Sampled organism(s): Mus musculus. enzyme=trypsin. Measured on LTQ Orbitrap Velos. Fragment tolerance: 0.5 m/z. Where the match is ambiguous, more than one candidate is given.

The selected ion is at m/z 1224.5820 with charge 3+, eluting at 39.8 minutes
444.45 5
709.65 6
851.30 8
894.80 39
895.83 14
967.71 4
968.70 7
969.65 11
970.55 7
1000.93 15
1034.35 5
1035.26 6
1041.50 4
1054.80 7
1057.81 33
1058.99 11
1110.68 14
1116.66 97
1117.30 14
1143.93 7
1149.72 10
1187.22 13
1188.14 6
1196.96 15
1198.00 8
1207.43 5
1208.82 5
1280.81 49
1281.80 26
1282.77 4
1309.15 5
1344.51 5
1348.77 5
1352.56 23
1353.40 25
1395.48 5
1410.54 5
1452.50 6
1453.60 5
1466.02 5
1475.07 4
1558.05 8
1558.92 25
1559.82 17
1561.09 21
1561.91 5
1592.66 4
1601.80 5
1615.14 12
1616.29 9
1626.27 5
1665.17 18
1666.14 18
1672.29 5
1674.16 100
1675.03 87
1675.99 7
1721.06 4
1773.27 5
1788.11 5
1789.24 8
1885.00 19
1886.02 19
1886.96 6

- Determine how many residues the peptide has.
  Length: 34 residues.

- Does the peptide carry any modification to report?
  Yep: acetylation on the N-terminus.

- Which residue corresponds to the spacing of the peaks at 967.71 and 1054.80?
  Here the gap is 87.09, a match for serine (S) with its residue mass of 87.03.

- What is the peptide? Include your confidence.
  [+42.0106]-ALVPESSKDGSWSGDNPDSPWHPESPQLANPLSK
Chance of being right: 0.99
Runners-up: n/a

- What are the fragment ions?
  1674.16 -> y31++ | 1116.66 -> y31+++ | 1280.81 -> y12 | 894.80 -> y16++ | 1057.81 -> y19++ | 1281.80 -> y12 isotope | 1558.92 -> b15 | 1353.40 -> b25++ | 1352.56 -> y25++ | 1561.09 -> y29++ | 1886.02 -> b18 isotope | 1885.00 -> b18 | 1665.17 -> y31-H2O++ | 1559.82 -> b15 isotope | 1196.96 -> b22++ | 1000.93 -> y18++ | 1187.22 -> y22++ or y33+++ | 1615.14 -> b30++ | 969.65 -> b9 | 851.30 -> y15++ | 1558.05 -> b29++ | 970.55 -> b9 isotope | 1054.80 -> y10 | 709.65 -> y13++ | 1788.11 -> y16 | 444.45 -> y4 | 1466.02 -> b27++ | 967.71 -> y9

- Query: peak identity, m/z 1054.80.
  At m/z 1054.80: y10, corresponding to the last 10 residues (SPQLANPLSK), charge 1+.

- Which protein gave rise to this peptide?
  LBH domain containing 1 (Lbhd1, A0A087WPA0), residues 2 to 35.

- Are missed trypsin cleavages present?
  The count is 1, after K8.